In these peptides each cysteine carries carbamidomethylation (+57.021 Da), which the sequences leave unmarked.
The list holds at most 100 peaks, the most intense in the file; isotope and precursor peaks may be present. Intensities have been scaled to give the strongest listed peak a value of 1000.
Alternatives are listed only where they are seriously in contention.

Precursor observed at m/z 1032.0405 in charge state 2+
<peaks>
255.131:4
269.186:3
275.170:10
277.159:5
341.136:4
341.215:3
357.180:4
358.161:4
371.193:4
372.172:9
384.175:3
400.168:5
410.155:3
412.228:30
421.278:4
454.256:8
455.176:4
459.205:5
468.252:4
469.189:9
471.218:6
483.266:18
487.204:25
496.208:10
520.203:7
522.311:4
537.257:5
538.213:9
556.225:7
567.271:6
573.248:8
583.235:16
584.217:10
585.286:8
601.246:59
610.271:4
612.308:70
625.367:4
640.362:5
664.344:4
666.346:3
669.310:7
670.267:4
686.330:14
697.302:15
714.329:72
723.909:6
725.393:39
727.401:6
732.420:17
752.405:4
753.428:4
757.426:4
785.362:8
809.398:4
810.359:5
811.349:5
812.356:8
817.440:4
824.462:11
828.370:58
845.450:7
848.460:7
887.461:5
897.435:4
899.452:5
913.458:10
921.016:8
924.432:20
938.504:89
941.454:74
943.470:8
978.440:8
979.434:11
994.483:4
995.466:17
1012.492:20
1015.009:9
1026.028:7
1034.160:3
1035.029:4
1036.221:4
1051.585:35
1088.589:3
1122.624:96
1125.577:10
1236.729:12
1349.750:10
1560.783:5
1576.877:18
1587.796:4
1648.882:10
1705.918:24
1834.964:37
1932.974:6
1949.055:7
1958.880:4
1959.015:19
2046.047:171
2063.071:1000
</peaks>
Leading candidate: DLEENLNIAINVIEAHQK
Assignment confidence: almost certain, 99%
Mods: none; Elemental formula: C89H147N25O31; Calculated mass: 2062.0695 Da; Explained intensity: 78%; Cleavages seen: 15 of 17; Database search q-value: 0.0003; Precursor neutral mass: 2062.066 Da
Assigned peaks:
275.170,y2
358.161,b3
412.228,y3
459.205,a4
469.189,b4-H2O
471.218,internal ENLN
483.266,y4
487.204,b4
573.248,a5
583.235,b5-H2O
584.217,b5-NH3
601.246,b5
612.308,y5
686.330,a6
697.302,b6-NH3
714.329,b6
725.393,y6
810.359,b7-H2O
811.349,b7-NH3
824.462,y7
828.370,b7
913.458,a8
924.432,b8-NH3
938.504,y8
941.454,b8
994.483,b9-H2O
995.466,b9-NH3
1012.492,b9
1051.585,y9
1122.624,y10
1125.577,b10
1349.750,y12
1576.877,y14
1705.918,y15
1834.964,y16
2063.071,parent

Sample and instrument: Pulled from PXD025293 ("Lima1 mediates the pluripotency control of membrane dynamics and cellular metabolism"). The biological source of the sample is Mus musculus. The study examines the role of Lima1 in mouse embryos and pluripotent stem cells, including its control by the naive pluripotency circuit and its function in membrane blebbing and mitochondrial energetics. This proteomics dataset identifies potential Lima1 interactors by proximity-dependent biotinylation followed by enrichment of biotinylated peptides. The sample: treatment: proximity-dependent biotinylation of Lima1 interactors; extract: anti-biotin antibody enrichment of biotinylated peptides. The protease used was trypsin. The instrument used was timsTOF Pro. The peak lists were processed by MaxQuant, which moves fragments of known charge to their 1+ m/z.